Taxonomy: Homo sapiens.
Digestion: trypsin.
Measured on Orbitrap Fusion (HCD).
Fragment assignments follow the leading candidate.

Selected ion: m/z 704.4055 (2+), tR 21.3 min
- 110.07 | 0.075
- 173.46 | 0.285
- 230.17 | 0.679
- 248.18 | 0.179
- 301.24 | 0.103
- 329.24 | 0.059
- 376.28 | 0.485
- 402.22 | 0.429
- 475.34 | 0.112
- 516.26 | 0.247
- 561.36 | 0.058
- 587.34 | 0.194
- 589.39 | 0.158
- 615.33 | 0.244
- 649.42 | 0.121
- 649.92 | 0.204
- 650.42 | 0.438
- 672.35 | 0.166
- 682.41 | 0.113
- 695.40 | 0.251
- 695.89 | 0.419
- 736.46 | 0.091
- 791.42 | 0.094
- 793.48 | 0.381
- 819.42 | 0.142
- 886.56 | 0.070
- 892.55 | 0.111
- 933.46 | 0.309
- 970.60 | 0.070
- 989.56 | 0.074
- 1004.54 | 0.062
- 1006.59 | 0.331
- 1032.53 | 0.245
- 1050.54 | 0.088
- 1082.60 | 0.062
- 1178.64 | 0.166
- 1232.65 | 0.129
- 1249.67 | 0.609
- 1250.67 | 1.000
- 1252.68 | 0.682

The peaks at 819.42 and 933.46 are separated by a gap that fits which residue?
The gap is 114.04, which matches asparagine (N), residue mass 114.04.

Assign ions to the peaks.
230.17 -> whole tag | 376.28 -> y1 | 402.22 -> b2 | 475.34 -> y2 | 516.26 -> b3 | 587.34 -> a4 | 589.39 -> y3 | 615.33 -> b4 | 672.35 -> b5 | 695.40 -> precursor-H2O++ | 695.89 -> precursor-NH3++ | 736.46 -> y4 | 791.42 -> a6 | 793.48 -> y5 | 819.42 -> b6 | 892.55 -> y6 | 933.46 -> b7 | 989.56 -> y7-NH3 | 1004.54 -> a8 | 1006.59 -> y7 | 1032.53 -> b8

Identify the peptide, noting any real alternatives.
(+229.16)-GDNVGFNVK(+229.16)
Confidence: secure

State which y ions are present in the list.
y1, y2, y3, y4, y5, y6 and y7.